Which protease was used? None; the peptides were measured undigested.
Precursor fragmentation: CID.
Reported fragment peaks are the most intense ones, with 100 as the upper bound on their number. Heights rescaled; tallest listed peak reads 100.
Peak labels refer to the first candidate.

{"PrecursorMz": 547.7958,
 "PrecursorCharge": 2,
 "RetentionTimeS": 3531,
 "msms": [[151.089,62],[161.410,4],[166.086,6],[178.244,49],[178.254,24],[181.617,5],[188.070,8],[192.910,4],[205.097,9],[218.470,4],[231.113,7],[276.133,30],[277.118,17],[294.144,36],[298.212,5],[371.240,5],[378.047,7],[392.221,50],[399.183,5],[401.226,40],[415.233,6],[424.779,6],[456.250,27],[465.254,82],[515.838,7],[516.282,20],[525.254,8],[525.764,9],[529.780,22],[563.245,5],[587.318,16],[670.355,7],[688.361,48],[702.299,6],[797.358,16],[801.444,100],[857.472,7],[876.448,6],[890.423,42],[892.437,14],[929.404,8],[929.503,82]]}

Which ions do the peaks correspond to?
y1 166.086; y2 294.144; b3 371.240; b5 587.318; b6 688.361; b7 801.444; b7^2+ 401.226; b8 929.503; b8^2+ 465.254; y2-H2O 276.133; y2-NH3 277.118; b6-H2O 670.355; b7-H2O^2+ 392.221; b8-H2O^2+ 456.250

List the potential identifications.
RTLDTTLQF (prob. 99%)

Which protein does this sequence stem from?
Guanine nucleotide exchange factor VAV3 (VAV3, Q9UKW4), residues 756 to 764.

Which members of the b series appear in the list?
b3, b5, b6, b7 and b8.

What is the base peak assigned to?
Ion b7 is the peak at m/z 801.444: the first 7 residues (RTLDTTL), charge 1+.